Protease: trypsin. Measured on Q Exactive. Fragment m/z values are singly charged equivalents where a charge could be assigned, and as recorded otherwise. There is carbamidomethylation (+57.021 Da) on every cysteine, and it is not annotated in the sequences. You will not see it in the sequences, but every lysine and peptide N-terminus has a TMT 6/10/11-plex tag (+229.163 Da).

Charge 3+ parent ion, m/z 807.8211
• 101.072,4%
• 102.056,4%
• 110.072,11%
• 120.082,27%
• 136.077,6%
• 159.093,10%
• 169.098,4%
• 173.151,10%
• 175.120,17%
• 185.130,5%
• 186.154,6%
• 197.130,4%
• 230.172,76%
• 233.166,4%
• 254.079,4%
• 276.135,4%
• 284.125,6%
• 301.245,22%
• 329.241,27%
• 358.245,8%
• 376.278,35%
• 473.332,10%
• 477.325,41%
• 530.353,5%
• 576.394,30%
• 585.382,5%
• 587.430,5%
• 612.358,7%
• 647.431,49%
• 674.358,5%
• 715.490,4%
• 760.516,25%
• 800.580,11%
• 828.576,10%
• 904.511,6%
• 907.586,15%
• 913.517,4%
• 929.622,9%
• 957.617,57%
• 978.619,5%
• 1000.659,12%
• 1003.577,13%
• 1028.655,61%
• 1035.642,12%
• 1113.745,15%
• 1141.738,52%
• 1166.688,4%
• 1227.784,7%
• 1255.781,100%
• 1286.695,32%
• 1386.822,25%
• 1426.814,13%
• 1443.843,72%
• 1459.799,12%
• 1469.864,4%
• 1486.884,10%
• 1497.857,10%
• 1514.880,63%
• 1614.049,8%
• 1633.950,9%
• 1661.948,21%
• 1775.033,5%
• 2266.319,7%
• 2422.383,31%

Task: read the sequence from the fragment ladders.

Converting the precursor at m/z 807.8211 (3+) to neutral mass gives 2420.441 Da.

The y ions, taken from the C-terminus, build up from water plus a proton (19.018):
y1 376.278: +357.260 = K(+229.16)
y2 477.325: +101.047 = T
y3 576.394: +99.069 = V
y4 647.431: +71.037 = A
y5 760.516: +113.085 = L/I
y6 907.586: +147.070 = F
y7 978.619: +71.033 = A
y8 1035.642: +57.023 = G
y9 1166.688: +131.046 = M
Subtract the last y ion from the whole peptide (MH+): 1254.76 = unidentified residues

Start at 1.007 (a proton) and follow the b series from the N-terminus:
b1 587.430: +586.423 = K(+229.16) with the terminal +229.16
b2 715.490: +128.060 = Q
b3 828.576: +113.086 = L/I
b4 957.617: +129.041 = E
b5 1028.655: +71.038 = A
b6 1141.738: +113.083 = L/I
b7 1255.781: +114.043 = N
b8 1386.822: +131.041 = M
b9 1443.843: +57.021 = G
b10 1514.880: +71.037 = A
b11 1661.948: +147.068 = F
b12 1775.033: +113.085 = L/I

KQIEALNMGAFLAVTK, calculated mass 2420.443 Da, is the peptide that was matched. The ladders do not distinguish L from I.

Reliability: high, 99%
Matched peaks: b7 at 1255.781; intact tag at 230.172; b9 at 1443.843; b10 at 1514.880; b5 at 1028.655; b4 at 957.617; b6 at 1141.738; y4 at 647.431; y2 at 477.325; y1 at 376.278; y3 at 576.394; immonium F at 120.082; y5 at 760.516; b8 at 1386.822; b11 at 1661.948; a6 at 1113.745; y6 at 907.586; b9-NH3 at 1426.814; y8 at 1035.642; a5 at 1000.659; a3 at 800.580; a10 at 1486.884; b10-NH3 at 1497.857; b3 at 828.576; a4 at 929.622; a11 at 1633.950; b2^2+ at 358.245; a7 at 1227.784; b12 at 1775.033; b1 at 587.430; y7 at 978.619; internal AL at 185.130; b2 at 715.490; immonium Q at 101.072; internal GAF at 276.135; y9 at 1166.688; immonium E at 102.056